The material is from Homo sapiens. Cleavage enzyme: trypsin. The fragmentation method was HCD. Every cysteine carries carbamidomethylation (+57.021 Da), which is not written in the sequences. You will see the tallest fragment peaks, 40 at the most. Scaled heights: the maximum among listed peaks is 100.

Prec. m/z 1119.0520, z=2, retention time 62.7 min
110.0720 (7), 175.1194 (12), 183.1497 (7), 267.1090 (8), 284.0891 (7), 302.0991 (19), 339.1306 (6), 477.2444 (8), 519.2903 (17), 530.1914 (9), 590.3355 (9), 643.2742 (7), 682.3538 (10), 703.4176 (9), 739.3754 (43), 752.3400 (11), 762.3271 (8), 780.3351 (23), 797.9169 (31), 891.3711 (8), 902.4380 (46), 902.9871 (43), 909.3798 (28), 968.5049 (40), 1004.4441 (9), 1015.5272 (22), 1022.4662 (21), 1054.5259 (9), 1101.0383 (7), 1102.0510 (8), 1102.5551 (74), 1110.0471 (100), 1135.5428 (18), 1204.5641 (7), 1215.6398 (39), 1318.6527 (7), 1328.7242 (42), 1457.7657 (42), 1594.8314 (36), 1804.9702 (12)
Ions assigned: 175.12: y1 | 519.29: y5 | 682.35: y6 | 739.38: y7 | 902.44: y8 | 1015.53: y9 | 1102.56: y10 | 1215.64: y11 | 1328.72: y12 | 1457.77: y13 | 1594.83: y14 | 797.92: y14²⁺ | 1804.97: y16 | 902.99: y16²⁺ | 968.50: y17²⁺ | 1054.53: y19²⁺ | 302.10: b3 | 530.19: b5 | 643.27: b6 | 780.34: b7 | 909.38: b8 | 1022.47: b9 | 1135.54: b10 | 284.09: b3-H2O | 762.33: b7-H2O | 891.37: b8-H2O | 1004.44: b9-H2O | 1204.56: b11-H2O | 752.34: a7 | 1110.05: precursor-H2O²⁺ | 267.11: internal HE | 477.24: internal PIHE | 590.34: internal PIHEL | 703.42: internal PIHELL | 110.07: imm H
Top candidate: EGDMPIHELLSLYGYGSTVR
Confidence in the match: 0.99
Molecular formula: C99H153N25O32S
Calculated monoisotopic mass: 2236.0834 Da
Error: +2.7 ppm
Bonds covered: 15 of 19
Protein match: Mesoderm induction early response protein 1 (MIER1, Q8N108)
Residues: 61-80
Taxon: Homo sapiens
Measured neutral mass: 2236.089 Da
Order not fixed by the main ion series: G2-D3, G16-V19